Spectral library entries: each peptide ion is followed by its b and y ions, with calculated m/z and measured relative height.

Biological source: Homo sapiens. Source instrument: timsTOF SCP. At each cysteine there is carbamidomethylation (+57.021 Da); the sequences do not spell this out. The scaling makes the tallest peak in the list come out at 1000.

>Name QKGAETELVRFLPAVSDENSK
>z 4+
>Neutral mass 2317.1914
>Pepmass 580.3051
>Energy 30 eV
mass/charge & Height & label \\
257.161 & 385 & b2 \\
340.148 & 522 & y6^2+ \\
348.188 & 406 & y3 \\
389.682 & 562 & y7^2+ \\
473.727 & 349 & y9^2+ \\
477.230 & 269 & y4 \\
514.262 & 349 & b5 \\
556.807 & 490 & b10^2+ \\
592.257 & 482 & y5 \\
615.310 & 289 & b6 \\
630.341 & 823 & b11^2+ \\
679.289 & 1000 & y6 \\
686.883 & 325 & b12^2+ \\
735.409 & 506 & b13^2+ \\
744.352 & 245 & b7 \\
770.928 & 426 & b14^2+ \\
778.358 & 317 & y7 \\
787.930 & 349 & y14^2+ \\
820.462 & 201 & b15^2+ \\
849.395 & 201 & y8 \\
857.436 & 193 & b8 \\
946.448 & 349 & y9 \\
967.497 & 289 & y17^2+ \\

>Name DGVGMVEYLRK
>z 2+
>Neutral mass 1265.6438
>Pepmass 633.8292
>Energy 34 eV
mass/charge & Height & label \\
272.124 & 797 & b3 \\
303.214 & 540 & y2 \\
329.146 & 681 & b4 \\
416.298 & 589 & y3 \\
460.186 & 896 & b5 \\
579.361 & 442 & y4 \\
708.404 & 718 & y5 \\
807.472 & 497 & y6 \\
938.513 & 209 & y7 \\
995.534 & 1000 & y8 \\
1094.603 & 350 & y9 \\

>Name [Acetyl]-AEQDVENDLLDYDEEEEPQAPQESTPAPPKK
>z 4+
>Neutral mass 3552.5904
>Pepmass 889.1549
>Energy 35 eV
mass/charge & Height & label \\
369.729 & 535 & y7^2+ \\
371.156 & 517 & b3 \\
477.766 & 483 & y9^2+ \\
486.183 & 1000 & b4 \\
585.251 & 471 & b5 \\
590.322 & 477 & y11^2+ \\
689.870 & 839 & y13^2+ \\
714.294 & 437 & b6 \\
738.396 & 712 & y14^2+ \\
802.918 & 604 & y15^2+ \\
867.439 & 632 & y16^2+ \\
931.960 & 419 & y17^2+ \\
943.364 & 535 & b8 \\
996.481 & 345 & y18^2+ \\
1053.995 & 655 & y19^2+ \\
1056.448 & 649 & b9 \\
1135.527 & 408 & y20^2+ \\
1169.532 & 293 & b10 \\
1179.637 & 316 & y11 \\
1193.040 & 569 & y21^2+ \\
1306.124 & 396 & y23^2+ \\

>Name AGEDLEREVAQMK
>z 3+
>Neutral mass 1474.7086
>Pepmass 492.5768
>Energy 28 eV
mass/charge & Height & label \\
278.153 & 585 & y2 \\
406.212 & 659 & y3 \\
431.234 & 864 & y7^2+ \\
450.707 & 432 & b8^2+ \\
477.249 & 1000 & y4 \\
486.219 & 369 & b5 \\
495.755 & 216 & y8^2+ \\
500.241 & 875 & b9^2+ \\
552.298 & 648 & y9^2+ \\
576.317 & 125 & y5 \\
609.811 & 722 & y10^2+ \\
674.332 & 847 & y11^2+ \\
702.843 & 733 & y12^2+ \\
705.360 & 517 & y6 \\
900.406 & 455 & b8 \\
999.474 & 193 & b9 \\
1070.511 & 443 & b10 \\
1198.570 & 210 & b11 \\

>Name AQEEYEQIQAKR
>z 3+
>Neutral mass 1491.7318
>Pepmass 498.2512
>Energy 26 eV
mass/charge & Height & label \\
372.230 & 643 & y6^2+ \\
458.188 & 1000 & b4 \\
502.310 & 440 & y4 \\
518.283 & 625 & y8^2+ \\
582.804 & 405 & y9^2+ \\
615.394 & 387 & y5 \\
647.325 & 708 & y10^2+ \\
711.355 & 149 & y11^2+ \\
743.452 & 488 & y6 \\
872.495 & 625 & y7 \\

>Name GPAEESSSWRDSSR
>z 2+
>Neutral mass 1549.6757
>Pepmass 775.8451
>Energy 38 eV
mass/charge & Height & label \\
349.183 & 1000 & y3 \\
464.210 & 838 & y4 \\
484.204 & 472 & b5 \\
571.236 & 366 & b6 \\
1067.486 & 556 & y9 \\
1087.480 & 416 & b10 \\
1196.529 & 937 & y10 \\
1202.507 & 472 & b11 \\

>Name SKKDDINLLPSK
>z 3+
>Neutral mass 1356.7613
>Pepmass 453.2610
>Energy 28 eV
mass/charge & Height & label \\
234.145 & 235 & y2 \\
287.645 & 272 & b5^2+ \\
331.198 & 1000 & y3 \\
344.229 & 266 & b3 \\
401.209 & 315 & b7^2+ \\
444.282 & 743 & y4 \\
457.751 & 364 & b8^2+ \\
459.256 & 327 & b4 \\
514.293 & 370 & b9^2+ \\
557.366 & 245 & y5 \\
571.824 & 584 & y10^2+ \\
574.283 & 504 & b5 \\
671.409 & 306 & y6 \\
687.367 & 220 & b6 \\
801.410 & 358 & b7 \\
914.494 & 278 & b8 \\
1027.578 & 28 & b9 \\

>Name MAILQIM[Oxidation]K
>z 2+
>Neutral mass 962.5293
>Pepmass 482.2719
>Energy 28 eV
mass/charge & Height & label \\
294.148 & 1000 & y2 \\
316.169 & 398 & b3 \\
407.232 & 766 & y3 \\
535.291 & 727 & y4 \\
557.312 & 500 & b5 \\
648.375 & 656 & y5 \\
761.459 & 914 & y6 \\
832.496 & 484 & y7 \\

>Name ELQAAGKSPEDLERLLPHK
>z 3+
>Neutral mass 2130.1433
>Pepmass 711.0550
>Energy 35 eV
mass/charge & Height & label \\
371.193 & 576 & b3 \\
381.224 & 872 & y3 \\
442.230 & 624 & b4 \\
494.309 & 264 & y4 \\
503.314 & 976 & y8^2+ \\
513.267 & 712 & b5 \\
625.349 & 1000 & y10^2+ \\
673.875 & 688 & y11^2+ \\
717.391 & 824 & y12^2+ \\
763.494 & 240 & y6 \\
809.949 & 576 & y14^2+ \\
845.468 & 720 & y15^2+ \\
875.970 & 608 & b16^2+ \\
880.986 & 792 & y16^2+ \\
892.536 & 488 & y7 \\
924.497 & 648 & b17^2+ \\
993.026 & 632 & b18^2+ \\

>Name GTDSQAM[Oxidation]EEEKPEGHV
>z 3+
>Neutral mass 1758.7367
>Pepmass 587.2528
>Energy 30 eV
mass/charge & Height & label \\
255.145 & 335 & y2 \\
312.167 & 145 & y3 \\
333.682 & 745 & y6^2+ \\
361.135 & 915 & b4 \\
398.203 & 675 & y7^2+ \\
489.194 & 270 & b5 \\
527.246 & 625 & y9^2+ \\
538.262 & 550 & y5 \\
560.231 & 150 & b6 \\
600.764 & 345 & y10^2+ \\
636.282 & 900 & y11^2+ \\
666.357 & 430 & y6 \\
700.312 & 425 & y12^2+ \\
724.796 & 575 & b13^2+ \\
743.828 & 1000 & y13^2+ \\
795.400 & 365 & y7 \\
801.341 & 545 & y14^2+ \\
924.442 & 175 & y8 \\
1053.485 & 445 & y9 \\
1200.520 & 150 & y10 \\
1271.557 & 210 & y11 \\

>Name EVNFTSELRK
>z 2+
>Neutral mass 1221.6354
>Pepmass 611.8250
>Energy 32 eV
mass/charge & Height & label \\
343.161 & 421 & b3 \\
632.373 & 405 & y5 \\
733.420 & 1000 & y6 \\
880.489 & 571 & y7 \\
994.532 & 286 & y8 \\

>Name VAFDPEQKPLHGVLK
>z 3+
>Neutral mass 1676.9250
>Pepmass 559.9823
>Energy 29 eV
mass/charge & Height & label \\
260.197 & 67 & y2 \\
318.181 & 58 & b3 \\
359.265 & 46 & y3 \\
382.245 & 22 & y7^2+ \\
416.287 & 157 & y4 \\
433.208 & 96 & b4 \\
446.292 & 72 & y8^2+ \\
510.322 & 68 & y9^2+ \\
530.261 & 36 & b5 \\
553.346 & 191 & y5 \\
574.843 & 63 & y10^2+ \\
623.369 & 1000 & y11^2+ \\
659.304 & 42 & b6 \\
660.341 & 81 & b12^2+ \\
666.430 & 31 & y6 \\
680.883 & 134 & y12^2+ \\
709.875 & 60 & b13^2+ \\
754.417 & 627 & y13^2+ \\
763.482 & 360 & y7 \\
766.417 & 36 & b14^2+ \\
787.362 & 8 & b7 \\
789.936 & 354 & y14^2+ \\
891.577 & 35 & y8 \\
915.457 & 41 & b8 \\
1019.636 & 34 & y9 \\
1148.679 & 46 & y10 \\
1245.731 & 15 & y11 \\
1319.674 & 67 & b12 \\
1360.758 & 60 & y12 \\